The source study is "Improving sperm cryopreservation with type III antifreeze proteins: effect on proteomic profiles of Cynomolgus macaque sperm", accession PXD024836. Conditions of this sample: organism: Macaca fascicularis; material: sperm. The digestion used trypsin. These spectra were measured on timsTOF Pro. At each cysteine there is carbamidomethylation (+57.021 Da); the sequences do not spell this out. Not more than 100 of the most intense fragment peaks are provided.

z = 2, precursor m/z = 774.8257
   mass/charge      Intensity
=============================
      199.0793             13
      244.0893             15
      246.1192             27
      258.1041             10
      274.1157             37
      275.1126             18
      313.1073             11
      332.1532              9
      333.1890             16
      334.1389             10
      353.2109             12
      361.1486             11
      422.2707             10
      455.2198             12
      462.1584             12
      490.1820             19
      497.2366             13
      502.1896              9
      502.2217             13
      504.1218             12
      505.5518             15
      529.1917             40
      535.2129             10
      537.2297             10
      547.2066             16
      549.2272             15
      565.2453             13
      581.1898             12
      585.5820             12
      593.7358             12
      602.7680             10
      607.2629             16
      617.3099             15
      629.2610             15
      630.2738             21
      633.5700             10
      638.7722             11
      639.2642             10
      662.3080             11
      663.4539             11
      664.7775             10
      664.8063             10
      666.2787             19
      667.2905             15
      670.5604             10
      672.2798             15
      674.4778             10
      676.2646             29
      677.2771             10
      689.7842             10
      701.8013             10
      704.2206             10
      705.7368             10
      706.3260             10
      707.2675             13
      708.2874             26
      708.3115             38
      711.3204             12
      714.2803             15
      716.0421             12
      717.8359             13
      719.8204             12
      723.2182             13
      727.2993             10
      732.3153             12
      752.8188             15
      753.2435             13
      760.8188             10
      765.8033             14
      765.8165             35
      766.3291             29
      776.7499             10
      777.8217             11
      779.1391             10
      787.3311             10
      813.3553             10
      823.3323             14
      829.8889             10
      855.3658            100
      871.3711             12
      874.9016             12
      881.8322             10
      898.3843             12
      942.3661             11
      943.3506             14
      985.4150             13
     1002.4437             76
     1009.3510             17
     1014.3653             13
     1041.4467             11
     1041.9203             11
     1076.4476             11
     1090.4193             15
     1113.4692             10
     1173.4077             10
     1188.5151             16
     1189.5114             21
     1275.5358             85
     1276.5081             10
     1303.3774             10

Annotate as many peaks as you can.
246.1192  a2
274.1157  b2
333.1890  y2
334.1389  int GEF
361.1486  b3
529.1917  b5-H2O
547.2066  b5
607.2629  y4
629.2610  y10-H2O++
676.2646  b6-H2O
708.3115  y5
765.8165  precursor-H2O++
823.3323  b7-H2O
855.3658  y6
985.4150  y7-NH3
1002.4437  y7
1113.4692  y8-H2O
1188.5151  y9
1189.5114  y9 isotope
1275.5358  y10

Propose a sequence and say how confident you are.
SWSGEFFTCNWK
How sure: almost certain

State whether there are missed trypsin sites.
None present.

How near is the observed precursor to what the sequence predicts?
Expected m/z 774.8325; deviation -8.7 ppm.

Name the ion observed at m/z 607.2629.
m/z 607.2629 represents y4, namely the last 4 residues (CNWK), charge 1+.

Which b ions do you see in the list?
b2, b3 and b5.